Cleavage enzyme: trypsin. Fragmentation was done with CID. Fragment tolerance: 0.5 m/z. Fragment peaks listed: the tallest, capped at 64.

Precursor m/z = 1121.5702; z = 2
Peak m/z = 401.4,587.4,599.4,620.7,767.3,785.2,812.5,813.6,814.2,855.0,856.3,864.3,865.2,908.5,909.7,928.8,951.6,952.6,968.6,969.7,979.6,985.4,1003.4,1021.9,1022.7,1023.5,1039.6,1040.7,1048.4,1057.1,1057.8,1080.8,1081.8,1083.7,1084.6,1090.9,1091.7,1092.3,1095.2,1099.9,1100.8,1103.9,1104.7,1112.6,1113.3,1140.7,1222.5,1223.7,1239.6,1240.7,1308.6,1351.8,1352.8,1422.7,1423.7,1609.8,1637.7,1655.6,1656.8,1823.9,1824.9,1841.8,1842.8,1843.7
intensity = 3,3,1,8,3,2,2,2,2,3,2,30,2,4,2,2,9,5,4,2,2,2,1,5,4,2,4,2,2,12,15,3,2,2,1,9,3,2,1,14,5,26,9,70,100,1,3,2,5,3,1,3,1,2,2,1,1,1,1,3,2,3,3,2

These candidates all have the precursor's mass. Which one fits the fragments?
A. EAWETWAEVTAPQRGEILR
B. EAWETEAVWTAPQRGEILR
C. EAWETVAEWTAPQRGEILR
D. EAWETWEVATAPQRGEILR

Option: A; peptide: EAWETWAEVTAPQRGEILR. The number of matched b and y ions is 15 for A, 12 for B, 12 for C and 12 for D.

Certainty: 0.99
Annotation:
- 401.4: y3
- 587.4: y5
- 620.7: y11²⁺
- 813.6: y14²⁺
- 855.0: y15-H2O²⁺
- 856.3: b7-H2O
- 864.3: y15²⁺
- 951.6: y8-NH3
- 952.6: y8-NH3 isotope
- 968.6: y8
- 969.7: y8 isotope
- 985.4: b8-H2O
- 1003.4: b8
- 1039.6: y9
- 1040.7: y9 isotope
- 1057.1: y18²⁺
- 1112.6: parent-H2O²⁺
- 1239.6: y11
- 1240.7: y11 isotope
- 1351.8: y12-NH3
- 1352.8: y12-NH3 isotope
- 1422.7: y13-NH3
- 1423.7: y13-NH3 isotope
- 1823.9: b16-H2O
- 1841.8: b16
- 1842.8: b16 isotope